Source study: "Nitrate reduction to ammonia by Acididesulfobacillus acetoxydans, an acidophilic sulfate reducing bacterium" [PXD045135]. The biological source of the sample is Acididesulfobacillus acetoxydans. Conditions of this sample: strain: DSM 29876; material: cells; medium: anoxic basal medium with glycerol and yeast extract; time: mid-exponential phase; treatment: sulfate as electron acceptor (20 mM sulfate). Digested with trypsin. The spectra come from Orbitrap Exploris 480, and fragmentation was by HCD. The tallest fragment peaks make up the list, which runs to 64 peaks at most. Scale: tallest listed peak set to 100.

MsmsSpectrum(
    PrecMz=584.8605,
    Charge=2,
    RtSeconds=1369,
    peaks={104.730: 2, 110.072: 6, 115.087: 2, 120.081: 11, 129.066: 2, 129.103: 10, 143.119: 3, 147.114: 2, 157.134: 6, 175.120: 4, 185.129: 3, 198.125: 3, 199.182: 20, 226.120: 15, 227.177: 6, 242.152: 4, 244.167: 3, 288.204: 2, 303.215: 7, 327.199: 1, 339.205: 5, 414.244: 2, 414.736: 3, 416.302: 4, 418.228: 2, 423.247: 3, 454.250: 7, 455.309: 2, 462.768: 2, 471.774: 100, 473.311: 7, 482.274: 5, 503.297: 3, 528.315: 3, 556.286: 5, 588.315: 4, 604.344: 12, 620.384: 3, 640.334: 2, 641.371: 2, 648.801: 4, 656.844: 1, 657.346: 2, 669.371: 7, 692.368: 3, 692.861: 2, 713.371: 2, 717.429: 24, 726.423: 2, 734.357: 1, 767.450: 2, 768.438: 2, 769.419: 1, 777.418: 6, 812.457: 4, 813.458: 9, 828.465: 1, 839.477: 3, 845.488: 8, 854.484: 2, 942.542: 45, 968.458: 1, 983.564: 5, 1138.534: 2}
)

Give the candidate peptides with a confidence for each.
1. IIPQLTAEKR (prob. 99%)

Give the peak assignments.
y(1) (175.120), y(2) (303.215), y(4) (503.297), y(5) (604.344), y(6) (717.429), y(7) (845.488), y(7)(2+) (423.247), y(8) (942.542), y(8)(2+) (471.774), y(9)(2+) (528.315), b(2) (227.177), y(3)-H2O (414.244), y(7)-NH3 (828.465), y(7)-NH3(2+) (414.736), y(8)-H2O(2+) (462.768), a(2) (199.182), PQ-CO internal (198.125), PQ internal (226.120), QL internal (242.152), IPQ internal (339.205), PQLTAE internal (640.334)

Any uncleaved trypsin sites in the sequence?
The enzyme failed to cut after K9, giving a count of 1.